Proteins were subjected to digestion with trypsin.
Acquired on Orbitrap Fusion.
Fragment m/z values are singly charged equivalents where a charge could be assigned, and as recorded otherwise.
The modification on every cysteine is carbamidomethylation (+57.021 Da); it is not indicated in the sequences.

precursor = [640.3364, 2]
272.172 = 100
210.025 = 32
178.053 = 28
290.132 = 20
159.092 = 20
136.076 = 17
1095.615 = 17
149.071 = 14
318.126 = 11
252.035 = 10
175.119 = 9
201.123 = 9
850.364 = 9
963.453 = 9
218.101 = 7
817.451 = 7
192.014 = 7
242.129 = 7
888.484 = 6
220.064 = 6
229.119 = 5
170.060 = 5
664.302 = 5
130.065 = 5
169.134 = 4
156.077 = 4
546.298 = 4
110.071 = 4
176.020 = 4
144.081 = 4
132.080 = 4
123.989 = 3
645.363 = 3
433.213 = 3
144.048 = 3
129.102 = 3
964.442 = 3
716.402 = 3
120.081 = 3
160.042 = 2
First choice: DLYATAVLSGNR
Reliability: 99%
Modifications: none
Formula: C55H90N16O19
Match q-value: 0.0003
Peak labels:
272.172 = 100 = unassigned
210.025 = 32 = unassigned
178.053 = 28 = unassigned
290.132 = 20 = unassigned
159.092 = 20 = unassigned
136.076 = 17 = immonium Y
1095.615 = 17 = unassigned
149.071 = 14 = unassigned
318.126 = 11 = unassigned
252.035 = 10 = unassigned
175.119 = 9 = y1
201.123 = 9 = a2
850.364 = 9 = unassigned
963.453 = 9 = unassigned
218.101 = 7 = unassigned
817.451 = 7 = y8
192.014 = 7 = unassigned
242.129 = 7 = unassigned
888.484 = 6 = y9
220.064 = 6 = unassigned
229.119 = 5 = b2
170.060 = 5 = unassigned
664.302 = 5 = unassigned
130.065 = 5 = unassigned
169.134 = 4 = unassigned
156.077 = 4 = unassigned
546.298 = 4 = y5
110.071 = 4 = unassigned
176.020 = 4 = unassigned
144.081 = 4 = unassigned
132.080 = 4 = unassigned
123.989 = 3 = unassigned
645.363 = 3 = y6
433.213 = 3 = y4
144.048 = 3 = unassigned
129.102 = 3 = unassigned
964.442 = 3 = unassigned
716.402 = 3 = y7
120.081 = 3 = unassigned
160.042 = 2 = unassigned